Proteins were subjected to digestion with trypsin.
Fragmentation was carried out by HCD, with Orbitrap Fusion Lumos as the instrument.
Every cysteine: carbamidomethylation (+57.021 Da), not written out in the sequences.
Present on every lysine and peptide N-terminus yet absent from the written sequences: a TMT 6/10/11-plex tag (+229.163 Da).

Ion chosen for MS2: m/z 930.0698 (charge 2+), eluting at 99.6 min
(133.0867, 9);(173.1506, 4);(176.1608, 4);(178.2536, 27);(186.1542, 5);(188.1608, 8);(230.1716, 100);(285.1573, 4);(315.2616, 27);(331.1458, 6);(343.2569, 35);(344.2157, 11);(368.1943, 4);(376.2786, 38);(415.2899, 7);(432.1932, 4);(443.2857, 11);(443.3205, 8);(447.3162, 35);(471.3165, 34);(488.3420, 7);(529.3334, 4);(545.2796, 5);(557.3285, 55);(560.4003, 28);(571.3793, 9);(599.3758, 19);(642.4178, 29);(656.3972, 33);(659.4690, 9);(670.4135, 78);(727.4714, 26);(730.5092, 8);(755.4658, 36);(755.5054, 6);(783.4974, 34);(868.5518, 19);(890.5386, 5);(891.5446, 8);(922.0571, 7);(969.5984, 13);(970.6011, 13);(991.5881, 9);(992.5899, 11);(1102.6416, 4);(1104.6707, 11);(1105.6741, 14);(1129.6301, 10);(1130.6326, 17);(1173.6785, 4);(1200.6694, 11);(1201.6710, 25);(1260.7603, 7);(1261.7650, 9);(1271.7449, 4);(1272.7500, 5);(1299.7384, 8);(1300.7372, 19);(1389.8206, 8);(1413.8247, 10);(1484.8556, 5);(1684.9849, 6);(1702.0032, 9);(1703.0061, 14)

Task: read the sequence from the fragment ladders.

The 2+ precursor at m/z 930.0698 corresponds to a neutral mass of 1858.125 Da.

Take water plus a proton (19.018) as the start and read the y series from the C-terminus:
y1 376.2786: +357.2608 = K(+229.16)
y2 447.3162: +71.0376 = A
y3 560.4003: +113.0841 = L/I
y4 659.4690: +99.0687 = V
y5 730.5092: +71.0402 = A
y6 890.5386: +160.0294 = C(+57.02)
y7 991.5881: +101.0495 = T
y8 1104.6707: +113.0826 = L/I
y? 1260.7603: +156.0896 = a gap that could be R, or G + V
From: last y ion; to: whole peptide (MH+); difference: 598.37 = a gap, left open

With a proton (1.007) as the starting point, the b ladder from the N-terminus reads:
b1 343.2569: +342.2496 = L/I with the terminal +229.16
b2 471.3165: +128.0596 = Q
b3 599.3758: +128.0593 = Q
b4 656.3972: +57.0214 = G
b5 755.4658: +99.0686 = V
b6 868.5518: +113.0860 = L/I
b7 969.5984: +101.0466 = T
b8 1129.6301: +160.0317 = C(+57.02)
b9 1200.6694: +71.0393 = A
b10 1299.7384: +99.0690 = V
From the last b ion to the whole peptide (MH+ - H2O): 541.38 = a gap, left open

For the matched peptide, LQQGVLTCAVLAK, the calculated mass is 1858.112 Da. Telling L from I takes more than these masses.

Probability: 99%
Annotated peaks: 230.1716 -> whole tag, 285.1573 -> int. QGV, 315.2616 -> a1, 331.1458 -> int. CAV, 343.2569 -> b1, 376.2786 -> y1, 432.1932 -> int. TCAV, 443.3205 -> a2, 447.3162 -> y2, 471.3165 -> b2, 560.4003 -> y3, 571.3793 -> a3, 599.3758 -> b3, 656.3972 -> b4, 659.4690 -> y4, 727.4714 -> a5, 730.5092 -> y5, 755.4658 -> b5, 868.5518 -> b6, 890.5386 -> y6, 969.5984 -> b7, 970.6011 -> b7 isotope, 991.5881 -> y7, 992.5899 -> y7 isotope, 1104.6707 -> y8, 1105.6741 -> y8 isotope, 1129.6301 -> b8, 1200.6694 -> b9, 1260.7603 -> y10, 1261.7650 -> y10 isotope, 1271.7449 -> a10, 1272.7500 -> a10 isotope, 1299.7384 -> b10